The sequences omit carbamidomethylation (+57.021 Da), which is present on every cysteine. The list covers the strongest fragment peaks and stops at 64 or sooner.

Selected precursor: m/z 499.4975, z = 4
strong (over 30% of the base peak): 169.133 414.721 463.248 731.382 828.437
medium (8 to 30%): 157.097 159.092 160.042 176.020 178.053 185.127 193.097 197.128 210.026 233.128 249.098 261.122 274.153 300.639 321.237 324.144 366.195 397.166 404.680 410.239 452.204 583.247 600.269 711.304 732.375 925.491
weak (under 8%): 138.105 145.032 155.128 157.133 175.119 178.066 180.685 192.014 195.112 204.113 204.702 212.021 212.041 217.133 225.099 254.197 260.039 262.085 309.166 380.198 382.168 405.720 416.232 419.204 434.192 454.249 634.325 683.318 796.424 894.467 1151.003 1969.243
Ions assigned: 185.127 [y1 +R[+10.0083]] | 157.097 [y2++ +Q] | 410.239 [y3 +P] | 274.153 [y4++ +H] | 634.325 [y5 +S] | 731.382 [y6 +P] | 366.195 [y6++] | 828.437 [y7 +P] | 414.721 [y7++] | 925.491 [y8 +P] | 463.248 [y8++] | 309.166 [y8+++] | 397.166 [b3 +MQH] | 583.247 [b4 +W] | 711.304 [b5 +Q] | 404.680 [b6++ +P] | 405.720 [y7-H2O++] | 169.133 [PV-CO internal] | 195.112 [PP internal] | 197.128 [PV internal] | 225.099 [SH internal] | 233.128 [YP-CO internal] | 261.122 [YP internal] | 324.144 [HW internal] | 419.204 [PPSH internal] | 452.204 [QHW internal] | 159.092 [imm. W]
Proposed peptides:
- MQHWQPVYPPPSHPQR[+10.0083]	99%
Modifications: a heavy SILAC label on R16; Calculated mass: 1993.9609 Da; Precursor mass error: +0.0 ppm; Explained intensity: 67%; Bond coverage: 12 of 15; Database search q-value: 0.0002; Taxon: Homo sapiens; Observed mass: 1993.961 Da; Order not shown by the fragments: M1-H3, V7-Y8

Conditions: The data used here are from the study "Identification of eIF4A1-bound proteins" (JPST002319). Organism(s): Homo sapiens. Recorded for this sample: strain: HEK293; material: cells; extract: streptavidin pulldown; silac mix: light naive cells vs heavy SBP-tagged eIF4A1-expressing cells. The proteins underwent trypsin digestion. Tandem mass spectra were obtained on Q Exactive.